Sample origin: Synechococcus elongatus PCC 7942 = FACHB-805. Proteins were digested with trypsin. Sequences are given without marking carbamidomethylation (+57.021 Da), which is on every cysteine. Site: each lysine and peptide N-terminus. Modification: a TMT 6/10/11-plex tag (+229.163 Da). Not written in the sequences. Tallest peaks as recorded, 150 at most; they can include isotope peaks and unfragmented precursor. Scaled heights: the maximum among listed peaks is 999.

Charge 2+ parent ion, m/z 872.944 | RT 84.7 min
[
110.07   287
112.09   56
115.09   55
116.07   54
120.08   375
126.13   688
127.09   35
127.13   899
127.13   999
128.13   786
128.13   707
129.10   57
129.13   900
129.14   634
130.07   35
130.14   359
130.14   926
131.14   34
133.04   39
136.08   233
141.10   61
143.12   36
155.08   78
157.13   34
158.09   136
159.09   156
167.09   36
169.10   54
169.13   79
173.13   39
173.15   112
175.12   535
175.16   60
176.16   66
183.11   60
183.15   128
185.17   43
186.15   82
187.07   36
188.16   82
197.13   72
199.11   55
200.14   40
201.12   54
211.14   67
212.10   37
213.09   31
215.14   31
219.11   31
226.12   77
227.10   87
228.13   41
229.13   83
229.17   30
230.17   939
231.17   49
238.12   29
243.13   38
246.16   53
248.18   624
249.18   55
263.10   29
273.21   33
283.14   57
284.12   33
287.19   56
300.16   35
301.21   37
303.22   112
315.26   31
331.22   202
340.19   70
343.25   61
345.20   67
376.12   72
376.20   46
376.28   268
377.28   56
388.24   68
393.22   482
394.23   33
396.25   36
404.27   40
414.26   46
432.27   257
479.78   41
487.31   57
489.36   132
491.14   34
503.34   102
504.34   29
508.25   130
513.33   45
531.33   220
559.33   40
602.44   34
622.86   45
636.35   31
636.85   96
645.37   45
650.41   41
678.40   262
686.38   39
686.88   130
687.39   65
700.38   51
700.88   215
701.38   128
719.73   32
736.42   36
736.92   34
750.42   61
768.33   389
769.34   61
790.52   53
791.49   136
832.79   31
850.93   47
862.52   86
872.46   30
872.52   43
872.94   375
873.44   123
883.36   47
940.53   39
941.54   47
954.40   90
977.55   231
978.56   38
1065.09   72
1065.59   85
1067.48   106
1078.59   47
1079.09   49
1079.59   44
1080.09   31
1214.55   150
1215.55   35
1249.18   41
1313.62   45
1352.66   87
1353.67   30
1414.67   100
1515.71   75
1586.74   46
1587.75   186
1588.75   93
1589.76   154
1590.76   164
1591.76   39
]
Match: TTVFLADMEDFAR
Estimated probability: 99%
Elemental formula: C75[13C]4H122N17[15N]O24S
Monoisotopic mass: 1743.8705 Da
Explained intensity: 67%
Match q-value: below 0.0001
Ion assignments:
- 112.09: imm R-NH3
- 120.08: imm F
- 126.13: reporter ion
- 127.13: reporter ion
- 127.13: reporter ion
- 128.13: reporter ion
- 128.13: reporter ion
- 129.13: reporter ion
- 129.14: reporter ion
- 130.14: reporter ion
- 130.14: reporter ion
- 131.14: reporter ion
- 158.09: y1-NH3
- 173.13: internal-TV-CO
- 175.12: y1
- 183.11: internal-TV-H2O
- 187.07: internal-AD
- 201.12: internal-TV
- 219.11: internal-FA
- 229.13: y2-NH3
- 230.17: whole tag
- 231.17: whole tag M+1
- 246.16: y2
- 263.10: internal-DF
- 300.16: internal-LAD
- 303.22: a1
- 331.22: b1
- 376.12: internal-DME
- 376.20: y3-NH3
- 393.22: y3
- 394.23: y3 M+1
- 404.27: a2
- 414.26: b2-H2O
- 432.27: b2
- 491.14: internal-DMED
- 503.34: a3
- 508.25: y4
- 513.33: b3-H2O
- 531.33: b3
- 650.41: a4
- 678.40: b4
- 768.33: y6
- 769.34: y6 M+1
- 791.49: b5
- 862.52: b6
- 872.94: parent^2
- 873.44: parent^2 M+1
- 883.36: y7
- 954.40: y8
- 977.55: b7
- 978.56: b7 M+1
- 1067.48: y9
- 1214.55: y10
- 1215.55: y10 M+1
- 1313.62: y11
- 1352.66: b10
- 1353.67: b10 M+1
- 1414.67: y12